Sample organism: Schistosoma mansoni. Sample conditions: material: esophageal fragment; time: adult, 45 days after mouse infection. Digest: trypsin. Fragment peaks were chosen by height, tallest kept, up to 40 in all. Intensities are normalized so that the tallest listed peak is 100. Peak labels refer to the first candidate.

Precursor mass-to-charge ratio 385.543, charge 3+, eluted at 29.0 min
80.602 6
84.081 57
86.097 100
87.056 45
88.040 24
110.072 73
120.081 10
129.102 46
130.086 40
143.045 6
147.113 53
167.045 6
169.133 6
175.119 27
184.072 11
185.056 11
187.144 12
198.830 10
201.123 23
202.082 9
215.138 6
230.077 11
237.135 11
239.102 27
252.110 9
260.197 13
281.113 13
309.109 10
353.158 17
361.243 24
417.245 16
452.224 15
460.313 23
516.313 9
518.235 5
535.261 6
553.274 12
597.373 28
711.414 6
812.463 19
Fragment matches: 147.11 y1 +K; 260.20 y2 +I; 361.24 y3 +T; 460.31 y4 +V; 597.37 y5 +H; 711.41 y6 +N; 812.46 y7 +T; 230.08 b2 +ND; 129.10 y1-H2O; 130.09 y1-NH3; 87.06 a1; 202.08 a2; 187.14 internal LT-CO; 201.12 internal VT; 215.14 internal LT; 237.14 internal HV; 252.11 internal NH; 353.16 internal TNH; 452.22 internal TNHV; 84.08 K-NH3 immonium; 86.10 L/I immonium; 88.04 D immonium; 110.07 H immonium
Assignment: NDLTNHVTIK
Confidence: 99%
Not ruled out: -
Mods: none; Theoretical neutral mass: 1153.6091 Da; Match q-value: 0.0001; Order not fixed by the main ion series: N1-D2